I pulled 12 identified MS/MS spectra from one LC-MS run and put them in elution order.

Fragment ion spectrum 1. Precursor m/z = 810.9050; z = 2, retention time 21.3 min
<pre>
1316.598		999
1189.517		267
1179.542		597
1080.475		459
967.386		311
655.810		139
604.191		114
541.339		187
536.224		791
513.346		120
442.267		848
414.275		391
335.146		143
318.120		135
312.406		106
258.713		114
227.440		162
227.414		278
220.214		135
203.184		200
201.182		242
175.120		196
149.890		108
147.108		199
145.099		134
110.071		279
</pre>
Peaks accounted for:
H immonium 110.071
y1 175.120
y2-NH3 318.120
y2 335.146
a1 414.275
b1 442.267
a2 513.346
y4 536.224
b2 541.339
y9 967.386
y10 1080.475
y11 1179.542
Candidate: (+304.21)-HVLTGSADNSC(+57.02)R
Assignment confidence: 99%
Other contenders: none close

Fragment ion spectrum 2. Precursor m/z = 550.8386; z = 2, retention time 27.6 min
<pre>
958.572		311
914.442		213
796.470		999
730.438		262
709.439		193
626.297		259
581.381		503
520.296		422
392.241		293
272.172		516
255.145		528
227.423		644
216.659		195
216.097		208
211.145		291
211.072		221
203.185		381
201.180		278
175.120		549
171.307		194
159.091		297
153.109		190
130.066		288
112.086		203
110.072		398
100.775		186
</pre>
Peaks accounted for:
R-NH3 immonium 112.086
y1 175.120
y2-NH3 255.145
y2 272.172
b1 392.241
b2 520.296
y5 581.381
y6 709.439
b4 730.438
Candidate: (+304.21)-SQPLVPR
Assignment confidence: 95%
Other contenders: none close

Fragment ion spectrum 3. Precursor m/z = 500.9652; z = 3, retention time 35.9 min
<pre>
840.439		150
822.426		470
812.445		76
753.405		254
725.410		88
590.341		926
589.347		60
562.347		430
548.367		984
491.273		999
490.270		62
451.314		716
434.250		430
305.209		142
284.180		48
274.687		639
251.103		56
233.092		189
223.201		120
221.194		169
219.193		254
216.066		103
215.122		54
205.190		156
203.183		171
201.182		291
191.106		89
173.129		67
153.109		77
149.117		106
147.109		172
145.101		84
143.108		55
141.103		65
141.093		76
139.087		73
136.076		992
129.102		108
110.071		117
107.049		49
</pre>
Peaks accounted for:
Y immonium 136.076
int YS-H2O 233.092
int YS 251.103
y2^2 274.687
tag ion 305.209
b1 434.250
y1 451.314
b2 491.273
y2 548.367
a3 562.347
b3 590.341
a4 725.410
b4 753.405
a5 812.445
b5-H2O 822.426
b5 840.439
Candidate: (+304.21)-EGVYSLPK(+304.21)
Assignment confidence: 99%
Other contenders: none close

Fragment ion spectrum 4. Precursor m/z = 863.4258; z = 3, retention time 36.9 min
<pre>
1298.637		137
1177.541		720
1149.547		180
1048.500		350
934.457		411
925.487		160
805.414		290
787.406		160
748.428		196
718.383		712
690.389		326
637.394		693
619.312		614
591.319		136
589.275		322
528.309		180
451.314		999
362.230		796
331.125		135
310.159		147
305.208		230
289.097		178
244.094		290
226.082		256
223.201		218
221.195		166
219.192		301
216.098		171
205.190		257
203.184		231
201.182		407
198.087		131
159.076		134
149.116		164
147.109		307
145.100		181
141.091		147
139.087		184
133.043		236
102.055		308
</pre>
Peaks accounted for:
E immonium 102.055
C(cam) immonium 133.043
int GT 159.076
int GTG-H2O 198.087
int GTG 216.098
int EN-H2O 226.082
int EN 244.094
int C(+57.02)Q 289.097
int SEN 331.125
b1 362.230
y1 451.314
a3 591.319
b3 619.312
y2 637.394
a4 690.389
b4 718.383
y3-NH3 748.428
b5-H2O 787.406
b5 805.414
y4 925.487
b6 934.457
b7 1048.500
a8 1149.547
b8 1177.541
y9 1298.637
Candidate: (+304.21)-GPC(+57.02)VSENEIGTGGTC(+57.02)QWK(+304.21)
Assignment confidence: 99%
Other contenders: none close

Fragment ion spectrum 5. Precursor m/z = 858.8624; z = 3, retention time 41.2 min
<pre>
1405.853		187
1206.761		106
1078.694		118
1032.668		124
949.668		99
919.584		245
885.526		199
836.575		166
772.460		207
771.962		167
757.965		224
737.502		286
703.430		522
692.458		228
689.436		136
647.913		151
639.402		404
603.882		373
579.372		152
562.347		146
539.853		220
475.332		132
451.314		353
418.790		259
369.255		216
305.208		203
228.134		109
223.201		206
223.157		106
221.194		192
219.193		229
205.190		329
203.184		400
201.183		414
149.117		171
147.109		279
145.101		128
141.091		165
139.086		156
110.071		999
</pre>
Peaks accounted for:
H immonium 110.071
int IN 228.134
tag ion 305.208
b1^2 369.255
b2^2 418.790
y1 451.314
b3^2 475.332
b4^2 539.853
y2-NH3 562.347
y2 579.372
b5^2 603.882
b6^2 639.402
y3 692.458
b7^2 703.430
b1 737.502
b8^2 771.962
b8^2 13C 772.460
b2 836.575
b10^2 885.526
y5 919.584
b3 949.668
y6 1032.668
b4 1078.694
b5 1206.761
b7 1405.853
Candidate: (+304.21)-K(+304.21)VIEQAQHINLLQK(+304.21)
Assignment confidence: 99%
Other contenders: none close

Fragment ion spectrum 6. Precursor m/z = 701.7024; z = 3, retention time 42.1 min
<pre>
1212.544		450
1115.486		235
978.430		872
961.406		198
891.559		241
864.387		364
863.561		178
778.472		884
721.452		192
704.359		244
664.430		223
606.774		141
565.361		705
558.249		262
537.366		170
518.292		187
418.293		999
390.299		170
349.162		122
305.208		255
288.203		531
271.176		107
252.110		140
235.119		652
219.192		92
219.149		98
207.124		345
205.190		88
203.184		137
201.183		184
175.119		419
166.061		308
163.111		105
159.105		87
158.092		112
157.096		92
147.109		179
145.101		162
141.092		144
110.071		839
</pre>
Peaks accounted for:
H immonium 110.071
int VG 157.096
y1-NH3 158.092
y1 175.119
int PH-CO 207.124
int PH 235.119
int HN 252.110
y2-NH3 271.176
y2 288.203
int PHN 349.162
a1 390.299
b1 418.293
y4 518.292
a2 537.366
y9^2 558.249
b2 565.361
y10^2 606.774
b3 664.430
y6 704.359
b4 721.452
b5 778.472
a6 863.561
y7 864.387
b6 891.559
y8-NH3 961.406
y8 978.430
y9 1115.486
y10 1212.544
Candidate: (+304.21)-IFVGGIPHNC(+57.02)GETELR
Assignment confidence: 99%
Other contenders: none close

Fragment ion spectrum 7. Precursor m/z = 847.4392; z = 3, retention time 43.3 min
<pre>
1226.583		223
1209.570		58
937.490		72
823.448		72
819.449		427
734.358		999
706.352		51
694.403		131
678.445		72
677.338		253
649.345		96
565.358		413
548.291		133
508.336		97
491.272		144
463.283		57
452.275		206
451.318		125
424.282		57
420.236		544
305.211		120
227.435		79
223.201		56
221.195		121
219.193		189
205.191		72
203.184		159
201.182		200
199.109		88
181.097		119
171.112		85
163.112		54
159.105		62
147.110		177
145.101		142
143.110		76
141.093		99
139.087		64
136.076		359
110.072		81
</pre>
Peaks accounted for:
Y immonium 136.076
tag ion 305.211
a1 424.282
y1 451.318
b1 452.275
y2 508.336
b2 565.358
y10-NH3^2 649.345
y4 678.445
b3 694.403
b4 823.448
b5 937.490
b8-NH3 1209.570
b8 1226.583
Candidate: (+304.21)-FLEENSSDPTYTSSLGGK(+304.21)
Assignment confidence: 99%
Other contenders: none close

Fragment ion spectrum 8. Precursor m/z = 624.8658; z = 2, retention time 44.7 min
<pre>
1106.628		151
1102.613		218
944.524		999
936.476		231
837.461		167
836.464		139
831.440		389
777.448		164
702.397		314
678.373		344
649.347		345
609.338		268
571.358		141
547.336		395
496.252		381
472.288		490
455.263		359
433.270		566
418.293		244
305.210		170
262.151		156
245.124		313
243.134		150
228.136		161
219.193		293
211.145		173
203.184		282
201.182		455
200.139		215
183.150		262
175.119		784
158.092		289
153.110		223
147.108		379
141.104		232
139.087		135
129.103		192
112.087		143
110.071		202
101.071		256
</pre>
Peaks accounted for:
R-NH3 immonium 112.087
y1-NH3 158.092
y1 175.119
y4-NH3^2 228.136
y2-NH3 245.124
y2 262.151
tag ion 305.210
b1 418.293
y4-NH3 455.263
y4 472.288
b2 547.336
y5 571.358
b3 678.373
y6 702.397
b4 777.448
y7 831.440
Candidate: (+304.21)-LEMVPISR
Assignment confidence: 99%
Other contenders: none close
Probably co-isolated: (+304.21)-QTDTQGVNLLFSSR, 3+, precursor 624.00. Ions: y4 496.252, y5 609.338, b3 649.347, y7 836.464

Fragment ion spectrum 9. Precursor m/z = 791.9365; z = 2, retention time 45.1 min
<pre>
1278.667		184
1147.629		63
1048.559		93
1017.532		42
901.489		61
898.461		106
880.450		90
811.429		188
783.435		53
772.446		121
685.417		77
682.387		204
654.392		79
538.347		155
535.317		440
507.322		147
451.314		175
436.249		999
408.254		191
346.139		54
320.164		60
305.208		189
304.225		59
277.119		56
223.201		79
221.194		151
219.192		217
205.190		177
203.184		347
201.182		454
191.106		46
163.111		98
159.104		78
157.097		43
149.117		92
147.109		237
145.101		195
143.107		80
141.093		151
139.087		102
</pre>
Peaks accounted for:
int FE 277.119
tag ion 305.208
a1 408.254
b1 436.249
y1 451.314
a2 507.322
b2 535.317
y2 538.347
a3 654.392
b3 682.387
y3 685.417
y4 772.446
precursor-NH3^2 783.435
b4 811.429
b5-H2O 880.450
b5 898.461
y5 901.489
y6 1048.559
y7 1147.629
Candidate: (+304.21)-MVFESFSK(+304.21)
Assignment confidence: 99%
Other contenders: none close

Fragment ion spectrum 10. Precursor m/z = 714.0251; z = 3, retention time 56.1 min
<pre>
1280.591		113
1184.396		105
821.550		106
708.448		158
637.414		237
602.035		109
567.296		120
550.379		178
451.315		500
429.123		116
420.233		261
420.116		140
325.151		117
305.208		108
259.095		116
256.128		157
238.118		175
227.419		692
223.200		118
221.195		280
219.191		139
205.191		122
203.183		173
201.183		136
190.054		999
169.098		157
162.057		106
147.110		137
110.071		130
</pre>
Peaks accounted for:
a1 162.057
b1 190.054
int SPA-H2O 238.118
int SPA 256.128
tag ion 305.208
y1 451.315
y2 550.379
y3 637.414
y4 708.448
y5 821.550
Candidate: (+42.01)-M(+15.99)DDSEVESPASILASVK(+304.21)
Assignment confidence: 90%
Other contenders: none close

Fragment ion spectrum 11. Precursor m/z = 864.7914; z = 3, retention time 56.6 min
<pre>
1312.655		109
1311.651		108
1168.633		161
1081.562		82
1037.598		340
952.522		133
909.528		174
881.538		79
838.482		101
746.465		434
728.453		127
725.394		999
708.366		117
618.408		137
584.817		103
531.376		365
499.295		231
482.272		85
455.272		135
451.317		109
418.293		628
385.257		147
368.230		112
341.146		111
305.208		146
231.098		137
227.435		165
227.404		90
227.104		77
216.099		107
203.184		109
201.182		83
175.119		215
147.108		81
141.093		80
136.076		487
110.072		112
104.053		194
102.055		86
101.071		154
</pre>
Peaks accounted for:
Q immonium 101.071
E immonium 102.055
M immonium 104.053
Y immonium 136.076
y1 175.119
int SQ 216.099
int PE 227.104
int TE 231.098
int PEN 341.146
y3-NH3 368.230
y3 385.257
b1 418.293
y4-NH3 482.272
y4 499.295
b2 531.376
b3 618.408
y6-NH3 708.366
y6 725.394
b4-H2O 728.453
b4 746.465
y7 838.482
a5 881.538
b5 909.528
y8 952.522
b6 1037.598
y9 1081.562
b7 1168.633
y11 1311.651
y11 13C 1312.655
Candidate: (+304.21)-IISQYQMLTEENIPENPLR
Assignment confidence: 99%
Other contenders: none close

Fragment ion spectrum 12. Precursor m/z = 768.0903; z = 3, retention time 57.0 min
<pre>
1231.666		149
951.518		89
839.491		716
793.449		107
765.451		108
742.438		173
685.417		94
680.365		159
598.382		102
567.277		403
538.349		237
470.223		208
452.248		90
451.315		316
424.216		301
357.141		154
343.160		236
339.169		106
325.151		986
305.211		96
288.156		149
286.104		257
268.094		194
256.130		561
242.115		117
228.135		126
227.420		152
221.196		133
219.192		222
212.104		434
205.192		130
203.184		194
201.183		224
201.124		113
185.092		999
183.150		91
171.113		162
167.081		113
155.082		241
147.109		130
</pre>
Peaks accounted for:
int PG 155.082
b2-H2O 167.081
b2 185.092
int VT 201.124
a3 228.135
int PGS 242.115
b3 256.130
int SVT 288.156
tag ion 305.211
b4-H2O 325.151
b4 343.160
b5-H2O 424.216
y1 451.315
int PPGSL 452.248
int PGSLD 470.223
y2 538.349
int PPGSLD 567.277
y3 685.417
y4 742.438
y5 839.491
Candidate: (+42.01)-AAASVTPPGSLDLLQPGFSK(+304.21)
Assignment confidence: 90%
Other contenders: none close

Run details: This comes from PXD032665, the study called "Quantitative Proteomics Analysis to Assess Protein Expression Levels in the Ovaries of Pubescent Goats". Taxonomy: Capra hircus. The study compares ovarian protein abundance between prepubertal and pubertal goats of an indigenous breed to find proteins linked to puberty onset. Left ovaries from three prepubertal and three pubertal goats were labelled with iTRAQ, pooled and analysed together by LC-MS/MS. The sample: strain: Anhui white goat; material: ovary; itraq mix: prepubertal and pubertal ovaries. Enzyme used for proteolysis: trypsin. The spectra were recorded on Q Exactive HF.